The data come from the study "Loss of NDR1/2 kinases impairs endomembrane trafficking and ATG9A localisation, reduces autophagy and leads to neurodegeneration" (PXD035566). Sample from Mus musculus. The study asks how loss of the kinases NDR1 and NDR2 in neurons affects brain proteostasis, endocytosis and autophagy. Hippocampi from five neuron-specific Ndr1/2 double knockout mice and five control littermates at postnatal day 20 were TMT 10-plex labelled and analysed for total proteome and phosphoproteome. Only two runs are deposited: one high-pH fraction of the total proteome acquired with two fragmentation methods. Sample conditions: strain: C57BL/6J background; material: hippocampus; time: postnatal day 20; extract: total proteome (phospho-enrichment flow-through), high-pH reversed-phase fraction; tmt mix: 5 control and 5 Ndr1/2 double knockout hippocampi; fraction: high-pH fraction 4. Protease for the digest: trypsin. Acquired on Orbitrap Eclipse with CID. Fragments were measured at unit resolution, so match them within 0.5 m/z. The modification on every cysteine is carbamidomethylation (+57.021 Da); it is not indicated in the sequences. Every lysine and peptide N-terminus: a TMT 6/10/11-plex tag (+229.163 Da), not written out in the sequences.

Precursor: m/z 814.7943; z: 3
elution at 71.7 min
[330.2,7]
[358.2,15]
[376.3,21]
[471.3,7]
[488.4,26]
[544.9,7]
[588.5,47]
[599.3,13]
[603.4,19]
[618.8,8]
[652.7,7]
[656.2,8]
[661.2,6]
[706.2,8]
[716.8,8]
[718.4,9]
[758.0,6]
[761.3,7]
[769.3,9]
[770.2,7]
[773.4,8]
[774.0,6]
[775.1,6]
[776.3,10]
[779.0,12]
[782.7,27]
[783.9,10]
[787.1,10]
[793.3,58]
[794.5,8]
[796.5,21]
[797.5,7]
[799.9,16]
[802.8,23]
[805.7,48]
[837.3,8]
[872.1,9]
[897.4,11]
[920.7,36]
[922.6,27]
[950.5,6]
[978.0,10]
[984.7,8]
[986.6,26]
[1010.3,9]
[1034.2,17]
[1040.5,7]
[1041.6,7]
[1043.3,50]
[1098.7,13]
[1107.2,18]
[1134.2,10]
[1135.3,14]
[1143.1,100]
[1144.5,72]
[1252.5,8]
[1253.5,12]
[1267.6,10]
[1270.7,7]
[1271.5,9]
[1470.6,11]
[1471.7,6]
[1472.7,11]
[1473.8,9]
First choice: QLQGIQIQEAETRDQVK
Conf.: near certain, 99%
Mods: only the fixed ones; Error: -1.4 ppm; Backbone bonds with an ion: 14 of 16; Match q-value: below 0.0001; Protein match: Rab GTPase-binding effector protein 1 (Rabep1, O35551); Position in protein: 542-558; Residues whose order the peaks leave open: A10-E11, T12-R13
Peak annotations:
376.3  y1
603.4  y3
718.4  y4
488.4  y6²⁺
588.5  y8²⁺
652.7  y9²⁺
716.8  y10²⁺
773.4  y11²⁺
837.3  y12²⁺
922.6  y14²⁺
986.6  y15²⁺
1043.3  y16²⁺
358.2  b1
471.3  b2
599.3  b3
656.2  b4
769.3  b5
897.4  b6
1267.6  b9
920.7  b14²⁺
984.7  b15²⁺
330.2  a1
1034.2  b16²⁺ or y16-H2O²⁺